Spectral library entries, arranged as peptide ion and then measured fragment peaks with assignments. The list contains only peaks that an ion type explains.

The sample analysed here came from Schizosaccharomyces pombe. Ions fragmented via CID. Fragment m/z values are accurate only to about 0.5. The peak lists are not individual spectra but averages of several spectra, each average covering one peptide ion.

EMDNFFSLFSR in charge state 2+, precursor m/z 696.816
	(409.20 48) <y3>
	(410.30 5) <y3+i>
	(522.30 23) <y4>
	(523.40 6) <y4+i>
	(609.40 77) <y5>
	(610.40 17) <y5+i>
	(738.40 7) <y6-H2O>
	(756.40 100) <y6>
	(757.50 28) <y6+i>
	(903.40 23) <y7>
	(904.60 8) <y7+i>
	(966.40 7) <b8-H2O>
	(984.50 5) <b8>
	(1017.60 7) <y8>
	(1132.50 14) <y9>
	(1133.40 7) <y9+i>
Estimated confidence: 99%

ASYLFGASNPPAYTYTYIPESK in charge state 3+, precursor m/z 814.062
	(460.30 46) <y4>
	(461.30 6) <y4+i>
	(573.30 22) <y5>
	(582.40 10) <b5>
	(639.40 4) <b6>
	(692.40 11) <b7-H2O>
	(710.40 12) <b7>
	(717.00 5) <y12(2+)>
	(736.40 23) <y6>
	(756.40 49) <y13-H2O(2+)>
	(765.50 100) <y13(2+)>
	(793.20 38) <b15-H2O(2+)>
	(802.10 55) <b15(2+)>
	(837.40 27) <y7>
	(838.60 8) <y7+i>
	(853.00 12) <b16(2+)>
	(866.10 13) <y15(2+)>
	(911.40 43) <b9>
	(912.40 15) <b9+i>
	(921.00 18) <y17-H2O(2+)>
	(930.20 11) <y17(2+)>
	(934.60 16) <b17(2+)>
	(982.10 32) <b18-H2O(2+)>
	(991.00 38) <b18(2+)>
	(994.50 13) <y18-H2O(2+)>
	(1000.50 11) <y8>
	(1003.50 13) <y18(2+)>
	(1101.60 6) <y9>
	(1339.70 5) <b13>
Estimated confidence: 99%

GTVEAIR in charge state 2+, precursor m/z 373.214
	(131.10 2) <a2>
	(159.10 8) <b2>
	(175.20 6) <y1>
	(240.10 16) <b3-H2O>
	(258.10 3) <b3>
	(288.30 9) <y2>
	(294.20 38) <y5(2+)>
	(342.20 3) <y3-NH3>
	(359.30 20) <y3>
	(364.30 100) <p-H2O(2+)>
	(387.20 6) <b4>
	(440.20 3) <b5-H2O>
	(458.30 6) <b5>
	(488.30 46) <y4>
	(553.30 3) <b6-H2O>
	(571.30 7) <b6>
	(587.40 44) <y5>
Estimated confidence: 99%

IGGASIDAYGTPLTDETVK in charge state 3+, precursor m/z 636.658
	(299.20 7) <b4>
	(451.90 100) <y8(2+)>
	(503.80 40) <b11(2+)>
	(591.30 26) <y5>
	(592.40 10) <y5+i>
	(608.90 19) <b13(2+)>
	(614.40 21) <b7>
	(659.60 11) <b14(2+)>
	(667.30 8) <b8-H2O>
	(685.30 13) <b8>
	(692.40 26) <y6>
	(693.50 11) <y6+i>
	(705.50 17) <y13(2+)>
	(716.90 9) <b15(2+)>
	(805.40 17) <y7 or y15(2+)>
	(848.20 24) <b9>
	(881.70 22) <b18(2+)>
	(902.40 63) <y8>
	(903.30 18) <y8+i>
	(986.50 7) <y9-NH3>
	(1006.30 31) <b11>
	(1007.40 13) <b11+i>
Estimated confidence: 99%